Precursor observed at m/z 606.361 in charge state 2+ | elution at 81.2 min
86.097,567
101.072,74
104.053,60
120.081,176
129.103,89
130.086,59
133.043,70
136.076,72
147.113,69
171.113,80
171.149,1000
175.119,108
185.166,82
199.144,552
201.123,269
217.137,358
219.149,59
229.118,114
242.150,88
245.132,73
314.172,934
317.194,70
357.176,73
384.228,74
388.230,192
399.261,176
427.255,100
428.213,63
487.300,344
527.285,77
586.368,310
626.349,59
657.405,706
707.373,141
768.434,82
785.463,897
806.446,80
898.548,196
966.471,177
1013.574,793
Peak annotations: y(1) (175.12) | y(3) (317.19) | y(4) (388.23) | y(5) (487.30) | y(6) (586.37) | y(7) (657.41) | y(8) (785.46) | y(9) (898.55) | y(10) (1013.57) | b(2) (199.14) | b(3) (314.17) | b(4) (427.26) | b(6) (626.35) | y(8)-NH3 (768.43) | a(2) (171.15) | a(4) (399.26) | internal AV (171.11) | internal DI-CO (201.12) | internal DI (229.12) | internal IQ (242.15) | internal DIQ (357.18) | internal DIQA (428.21) | L/I immonium (86.10) | Q immonium (101.07)
Proposed sequence: VVDIQAVVAAAR
Confidence: near certain
Modifications: none
Theoretical neutral mass: 1210.7034 Da
Intensity explained: 82%
Backbone bonds with an ion: 9 of 11
Protein's organism: Pristionchus pacificus
Neutral mass: 1210.707 Da
Residues whose order the peaks leave open: none

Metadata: Species in the dataset: Caenorhabditis briggsae and Pristionchus pacificus. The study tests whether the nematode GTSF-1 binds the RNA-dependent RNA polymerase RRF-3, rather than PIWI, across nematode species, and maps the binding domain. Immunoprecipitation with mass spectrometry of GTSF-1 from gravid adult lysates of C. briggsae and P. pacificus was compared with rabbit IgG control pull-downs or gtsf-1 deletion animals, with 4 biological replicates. Sample details: material: whole animals (gravid adults); genotype: wild type; treatment: IgG control (rabbit IgG); time: adult; extract: immunoprecipitation. Protease: trypsin. Spectra from Q Exactive Plus, fragmentation method HCD.